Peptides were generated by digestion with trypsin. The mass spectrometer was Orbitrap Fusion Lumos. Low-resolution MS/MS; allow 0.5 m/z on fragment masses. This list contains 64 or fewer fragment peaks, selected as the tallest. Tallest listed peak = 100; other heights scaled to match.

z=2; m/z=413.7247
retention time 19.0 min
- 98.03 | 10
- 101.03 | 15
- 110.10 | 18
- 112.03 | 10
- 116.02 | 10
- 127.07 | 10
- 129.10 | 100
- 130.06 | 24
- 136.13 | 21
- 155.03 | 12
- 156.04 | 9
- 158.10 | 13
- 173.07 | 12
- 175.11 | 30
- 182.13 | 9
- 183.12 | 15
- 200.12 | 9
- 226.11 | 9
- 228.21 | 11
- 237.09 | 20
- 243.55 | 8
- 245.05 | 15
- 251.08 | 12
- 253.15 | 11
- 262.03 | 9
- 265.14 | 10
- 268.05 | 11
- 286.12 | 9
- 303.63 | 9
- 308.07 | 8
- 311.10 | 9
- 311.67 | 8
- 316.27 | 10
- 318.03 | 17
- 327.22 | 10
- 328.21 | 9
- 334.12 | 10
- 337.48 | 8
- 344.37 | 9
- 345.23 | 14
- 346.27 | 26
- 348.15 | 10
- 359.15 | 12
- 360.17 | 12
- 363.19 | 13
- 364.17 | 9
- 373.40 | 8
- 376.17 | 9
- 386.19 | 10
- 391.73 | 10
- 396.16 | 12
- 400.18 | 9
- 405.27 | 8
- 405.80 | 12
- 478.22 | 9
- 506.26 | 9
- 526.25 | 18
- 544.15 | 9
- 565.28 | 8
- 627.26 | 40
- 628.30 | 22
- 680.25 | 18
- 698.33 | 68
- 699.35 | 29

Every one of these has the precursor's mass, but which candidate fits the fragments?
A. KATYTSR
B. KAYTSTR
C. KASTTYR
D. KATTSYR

The answer is A. The b and y ion matches total 8 for A, 5 for B, 5 for C and 6 for D.

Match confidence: 0.99
Identified fragments: {"101.03": "a1", "136.13": "immonium Y", "158.10": "y1-NH3", "175.11": "y1", "182.13": "b2-H2O", "183.12": "b2-NH3", "200.12": "b2", "363.19": "y3", "526.25": "y4", "565.28": "b5", "627.26": "y5", "698.33": "y6", "699.35": "y6+i"}